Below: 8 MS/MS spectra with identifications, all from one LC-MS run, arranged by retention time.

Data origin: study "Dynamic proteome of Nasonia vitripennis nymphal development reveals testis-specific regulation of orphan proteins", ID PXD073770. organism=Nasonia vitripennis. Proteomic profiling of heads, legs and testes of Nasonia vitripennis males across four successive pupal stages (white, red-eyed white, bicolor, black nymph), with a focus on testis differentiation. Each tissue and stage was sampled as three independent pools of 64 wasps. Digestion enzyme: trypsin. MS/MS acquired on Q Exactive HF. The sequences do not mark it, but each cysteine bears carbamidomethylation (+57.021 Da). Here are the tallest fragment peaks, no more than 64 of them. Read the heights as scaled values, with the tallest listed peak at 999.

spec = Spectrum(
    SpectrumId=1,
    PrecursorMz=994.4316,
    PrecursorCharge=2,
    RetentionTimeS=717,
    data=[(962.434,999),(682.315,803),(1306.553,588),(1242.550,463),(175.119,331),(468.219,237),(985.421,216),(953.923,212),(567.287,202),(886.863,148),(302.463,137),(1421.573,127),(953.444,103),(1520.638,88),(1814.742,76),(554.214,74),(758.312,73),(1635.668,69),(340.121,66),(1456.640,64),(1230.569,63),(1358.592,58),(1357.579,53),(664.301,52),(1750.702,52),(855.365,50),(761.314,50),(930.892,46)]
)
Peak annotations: y1 at 175.119; y6 at 758.312; y11 at 1306.553; y12 at 1421.573; y13 at 1520.638; y14 at 1635.668; y15 2+ at 886.863; b4 at 468.219; b5 at 567.287; b6 at 682.315; y11-CH4SO at 1242.550; y12-CH4SO at 1357.579; y13-CH4SO at 1456.640; b6-H2O at 664.301; p-CH4SO 2+ at 962.434; p-H2O 2+ at 985.421; y12-CH4SO iso1 at 1358.592
Ranked matches:
* KSHDVDGPQHEYM(+15.99)TGDR (probable, 90%)

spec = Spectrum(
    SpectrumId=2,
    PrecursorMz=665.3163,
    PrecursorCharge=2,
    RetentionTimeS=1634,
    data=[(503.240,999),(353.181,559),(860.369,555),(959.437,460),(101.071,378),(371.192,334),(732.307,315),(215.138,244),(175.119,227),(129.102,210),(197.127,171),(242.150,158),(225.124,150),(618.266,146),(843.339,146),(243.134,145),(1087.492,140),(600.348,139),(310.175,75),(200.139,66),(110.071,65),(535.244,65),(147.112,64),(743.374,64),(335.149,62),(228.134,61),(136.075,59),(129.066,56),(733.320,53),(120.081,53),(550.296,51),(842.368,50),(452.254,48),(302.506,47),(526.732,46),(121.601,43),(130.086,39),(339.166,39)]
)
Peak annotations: y1 at 175.119; y2 at 335.149; y4 at 503.240; y5 at 618.266; y6 at 732.307; y7 at 860.369; y8 at 959.437; y9 at 1087.492; b2 at 243.134; b3 at 371.192; y7-NH3 at 843.339; y9-H2O 2+ at 535.244; b2-H2O at 225.124; b3-H2O at 353.181; b4-H2O at 452.254; a2 at 215.138; int. QV-CO at 200.139; int. QV at 228.134; int. LQ at 242.150; imm Q at 101.071
Ranked matches:
* ELQVQNDPACR (confident, 99%)

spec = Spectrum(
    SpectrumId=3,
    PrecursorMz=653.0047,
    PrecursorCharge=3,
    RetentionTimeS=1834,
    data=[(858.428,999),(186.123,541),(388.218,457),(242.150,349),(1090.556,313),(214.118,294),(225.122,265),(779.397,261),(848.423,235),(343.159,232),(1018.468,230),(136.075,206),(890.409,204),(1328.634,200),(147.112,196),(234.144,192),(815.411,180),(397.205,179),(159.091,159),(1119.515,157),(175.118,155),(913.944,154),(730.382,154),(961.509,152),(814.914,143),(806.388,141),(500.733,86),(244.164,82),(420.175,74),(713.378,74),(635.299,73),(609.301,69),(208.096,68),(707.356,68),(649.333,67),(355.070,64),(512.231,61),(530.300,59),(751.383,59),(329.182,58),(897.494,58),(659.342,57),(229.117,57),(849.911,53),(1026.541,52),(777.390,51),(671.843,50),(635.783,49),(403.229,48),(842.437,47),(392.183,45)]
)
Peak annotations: y1 at 147.112; y2 at 234.144; y4 at 388.218; y7 at 713.378; y13 2+ at 671.843; y16 2+ at 779.397; y17 2+ at 814.914; y18 2+ at 858.428; b2 at 242.150; b3 at 329.182; y18-NH3 2+ at 849.911; y19-NH3 2+ at 913.944; b2-NH3 at 225.122; int. ID at 229.117; y17 2+ iso1 at 815.411
Ranked matches:
* LQSAGSASSAVREPIDGPSK (probable, 90%)

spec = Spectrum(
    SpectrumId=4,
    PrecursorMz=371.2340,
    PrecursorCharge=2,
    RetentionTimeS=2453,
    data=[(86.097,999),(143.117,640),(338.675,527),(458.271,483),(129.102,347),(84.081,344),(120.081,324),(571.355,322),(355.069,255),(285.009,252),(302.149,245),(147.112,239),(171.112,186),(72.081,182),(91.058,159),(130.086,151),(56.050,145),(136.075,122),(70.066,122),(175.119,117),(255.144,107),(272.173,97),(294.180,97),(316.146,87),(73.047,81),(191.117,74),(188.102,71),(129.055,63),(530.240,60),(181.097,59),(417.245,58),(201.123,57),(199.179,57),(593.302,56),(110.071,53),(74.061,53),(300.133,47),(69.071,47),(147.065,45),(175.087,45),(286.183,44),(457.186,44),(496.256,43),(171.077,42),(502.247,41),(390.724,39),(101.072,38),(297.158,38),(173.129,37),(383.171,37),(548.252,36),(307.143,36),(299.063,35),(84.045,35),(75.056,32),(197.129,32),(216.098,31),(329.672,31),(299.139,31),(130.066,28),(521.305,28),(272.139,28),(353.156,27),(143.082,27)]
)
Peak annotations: y1 at 175.119; y2 at 272.173; y4 at 458.271; y5 at 571.355; y5 2+ at 286.183; b2 at 171.112; y2-NH3 at 255.144; a2 at 143.117; imm P at 70.066; imm V at 72.081; imm L/I at 86.097
Ranked matches:
* GIISVPR (probable, 90%)

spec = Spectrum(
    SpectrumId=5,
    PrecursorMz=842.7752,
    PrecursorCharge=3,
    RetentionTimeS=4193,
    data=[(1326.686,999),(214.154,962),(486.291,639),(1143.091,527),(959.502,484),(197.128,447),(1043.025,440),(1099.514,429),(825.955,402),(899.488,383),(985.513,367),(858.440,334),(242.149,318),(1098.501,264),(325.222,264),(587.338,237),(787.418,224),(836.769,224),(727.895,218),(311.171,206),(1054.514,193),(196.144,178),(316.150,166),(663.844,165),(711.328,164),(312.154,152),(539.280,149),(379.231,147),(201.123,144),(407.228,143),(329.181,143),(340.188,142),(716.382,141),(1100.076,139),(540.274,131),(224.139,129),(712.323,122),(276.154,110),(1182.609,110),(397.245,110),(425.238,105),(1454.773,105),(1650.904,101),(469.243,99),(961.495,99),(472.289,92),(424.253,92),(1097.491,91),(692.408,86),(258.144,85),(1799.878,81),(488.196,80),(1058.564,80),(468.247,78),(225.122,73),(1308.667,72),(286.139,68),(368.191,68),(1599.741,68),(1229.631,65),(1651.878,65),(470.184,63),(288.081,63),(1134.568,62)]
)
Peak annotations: y2 at 276.154; y4 at 486.291; y5 at 587.338; y6 at 716.382; y7 at 787.418; y9 at 959.502; y10 at 1058.564; y12 at 1229.631; y13 at 1326.686; y13 2+ at 663.844; y14 at 1454.773; y14 2+ at 727.895; y16 at 1650.904; y16 2+ at 825.955; y17 2+ at 899.488; y19 2+ at 985.513; y20 2+ at 1043.025; y22 2+ at 1143.091; b2 at 242.149; b3 at 329.181; y2-H2O at 258.144; y13-H2O at 1308.667; y22-NH3 2+ at 1134.568; b2-H2O at 224.139; b2-NH3 at 225.122; b3-H2O at 311.171; b3-NH3 at 312.154; b4-H2O at 424.253; b4-NH3 at 425.238; b5-H2O at 539.280; b7-H2O at 711.328; b10-H2O at 1054.514; b11-H2O at 1182.609; a2 at 214.154; p-H2O 3+ at 836.769; int. PV at 197.128; int. IS at 201.123; int. IDG at 286.139; int. DGD at 288.081; int. SID at 316.150; int. PVK at 325.222; int. PLE at 340.188; int. PGNV at 368.191; int. FPVK at 472.289; int. PGNVTA at 540.274
Ranked matches:
* QISIDGDFPVKPGNVTAAETPLEK (confident, 99%)

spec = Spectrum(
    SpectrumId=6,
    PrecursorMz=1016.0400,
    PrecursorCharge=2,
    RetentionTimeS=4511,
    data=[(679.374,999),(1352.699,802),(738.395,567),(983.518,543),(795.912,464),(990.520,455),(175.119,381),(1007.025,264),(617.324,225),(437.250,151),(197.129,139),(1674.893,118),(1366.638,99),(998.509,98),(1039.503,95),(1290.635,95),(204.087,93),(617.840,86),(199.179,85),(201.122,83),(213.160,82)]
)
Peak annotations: y1 at 175.119; y3 at 437.250; y5 at 679.374; y8 at 990.520; y10 2+ at 617.324; y12 2+ at 738.395; y13 2+ at 795.912; b2 at 213.160; b12 at 1352.699; p-H2O 2+ at 1007.025; int. PV at 197.129
Ranked matches:
* VLLDDLESRPVDIEYVR (confident, 99%)

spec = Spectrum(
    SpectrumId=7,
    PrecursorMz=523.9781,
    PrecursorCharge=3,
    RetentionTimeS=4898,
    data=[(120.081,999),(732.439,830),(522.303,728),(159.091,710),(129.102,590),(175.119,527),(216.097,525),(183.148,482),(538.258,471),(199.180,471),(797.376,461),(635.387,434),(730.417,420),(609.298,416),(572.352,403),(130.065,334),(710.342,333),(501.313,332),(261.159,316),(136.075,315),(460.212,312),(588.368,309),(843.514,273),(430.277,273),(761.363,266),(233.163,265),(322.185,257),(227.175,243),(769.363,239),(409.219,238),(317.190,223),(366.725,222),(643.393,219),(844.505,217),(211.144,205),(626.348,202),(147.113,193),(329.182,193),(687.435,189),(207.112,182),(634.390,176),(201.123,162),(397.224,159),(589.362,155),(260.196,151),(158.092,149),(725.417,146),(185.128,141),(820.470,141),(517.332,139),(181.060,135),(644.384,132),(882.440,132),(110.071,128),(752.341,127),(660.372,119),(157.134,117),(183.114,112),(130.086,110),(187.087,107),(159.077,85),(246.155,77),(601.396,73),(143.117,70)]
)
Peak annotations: y1 at 175.119; y2 at 322.185; y3 at 409.219; y4 at 522.303; y5 at 635.387; y6 at 732.439; y6 2+ at 366.725; y1-NH3 at 158.092; b5-H2O 2+ at 261.159; b6-H2O at 634.390; b7-H2O at 820.470; b10-H2O 2+ at 572.352; int. PIW at 397.224; imm F at 120.081; imm W at 159.091
Ranked matches:
* EALKPIWPIISFR (confident, 99%)
Likely also present: QFHGLADIVASAVLK, charge 3, m/z 523.63; its peaks: y1 at 147.113; y2 at 260.196; y5 at 517.332; y6 at 588.368; y7 at 687.435; b7 at 769.363; b8 at 882.440

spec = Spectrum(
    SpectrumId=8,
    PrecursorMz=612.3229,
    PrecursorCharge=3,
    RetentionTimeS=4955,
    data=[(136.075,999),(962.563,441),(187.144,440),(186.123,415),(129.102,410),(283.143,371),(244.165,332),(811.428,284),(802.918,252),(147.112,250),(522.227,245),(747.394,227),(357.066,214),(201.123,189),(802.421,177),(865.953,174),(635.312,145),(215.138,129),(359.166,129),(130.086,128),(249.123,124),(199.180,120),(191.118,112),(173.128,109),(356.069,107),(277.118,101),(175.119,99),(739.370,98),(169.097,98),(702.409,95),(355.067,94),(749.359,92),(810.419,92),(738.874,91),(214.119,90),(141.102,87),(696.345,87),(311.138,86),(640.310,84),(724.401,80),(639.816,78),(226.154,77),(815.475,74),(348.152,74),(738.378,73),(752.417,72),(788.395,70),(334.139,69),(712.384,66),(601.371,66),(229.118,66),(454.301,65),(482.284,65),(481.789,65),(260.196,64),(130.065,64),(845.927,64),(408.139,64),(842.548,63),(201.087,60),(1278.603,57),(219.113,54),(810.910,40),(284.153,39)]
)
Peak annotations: y1 at 147.112; y2 at 244.165; y4 at 454.301; y5 at 601.371; y7 at 842.548; b2 at 311.138; y1-H2O at 129.102; y1-NH3 at 130.086; y2-H2O at 226.154; a2 at 283.143; int. EDY at 408.139; imm Y at 136.075
Ranked matches:
* YFEDYFQIKFPLPK (probable, 90%)